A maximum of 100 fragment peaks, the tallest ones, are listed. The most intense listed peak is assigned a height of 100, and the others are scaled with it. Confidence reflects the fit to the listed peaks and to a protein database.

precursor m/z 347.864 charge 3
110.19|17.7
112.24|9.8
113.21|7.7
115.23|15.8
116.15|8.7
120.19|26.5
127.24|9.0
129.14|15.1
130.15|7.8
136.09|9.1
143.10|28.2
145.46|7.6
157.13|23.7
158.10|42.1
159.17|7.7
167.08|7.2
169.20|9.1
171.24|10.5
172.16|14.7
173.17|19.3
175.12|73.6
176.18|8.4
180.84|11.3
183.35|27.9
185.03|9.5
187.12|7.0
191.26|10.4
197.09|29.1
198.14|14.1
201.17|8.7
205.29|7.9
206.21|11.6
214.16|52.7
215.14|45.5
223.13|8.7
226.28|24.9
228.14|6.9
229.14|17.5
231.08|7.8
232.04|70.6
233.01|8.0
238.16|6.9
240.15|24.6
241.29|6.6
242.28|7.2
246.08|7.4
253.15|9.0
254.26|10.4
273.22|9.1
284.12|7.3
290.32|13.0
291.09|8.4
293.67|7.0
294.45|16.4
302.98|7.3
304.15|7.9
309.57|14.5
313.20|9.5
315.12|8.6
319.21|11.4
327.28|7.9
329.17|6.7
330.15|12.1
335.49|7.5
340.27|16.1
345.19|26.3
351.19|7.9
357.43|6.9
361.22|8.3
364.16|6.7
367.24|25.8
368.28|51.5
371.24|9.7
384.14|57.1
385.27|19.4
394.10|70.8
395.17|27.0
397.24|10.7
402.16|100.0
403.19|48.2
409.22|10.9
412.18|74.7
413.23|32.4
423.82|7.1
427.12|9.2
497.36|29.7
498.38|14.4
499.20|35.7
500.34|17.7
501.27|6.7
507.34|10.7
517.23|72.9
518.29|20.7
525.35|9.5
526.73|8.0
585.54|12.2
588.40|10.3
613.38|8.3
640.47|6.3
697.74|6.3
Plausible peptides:
  RGPTLDGIGR (confidence 0.99)
Modifications: none
Theoretical neutral mass: 1040.5727 Da
Cleavages seen: 6 of 9
Stretches of unproven order: R1-T4
Fragment annotation: y4 at 402.16, b4 at 412.18, y1 at 175.12, y5 at 517.23, y2 at 232.04, b2 or y2-H2O at 214.16, y1-NH3 at 158.10, b2-NH3 at 197.09, y3 at 345.19, y5+i at 518.29, b5 at 525.35

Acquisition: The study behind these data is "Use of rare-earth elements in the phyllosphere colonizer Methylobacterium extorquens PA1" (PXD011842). Taxonomy: Methylorubrum extorquens PA1. The sample: strain: PA1; material: bacterial cells. enzyme=trypsin. Acquisition: HCD on Orbitrap Fusion. Fragment m/z values are accurate only to about 0.5.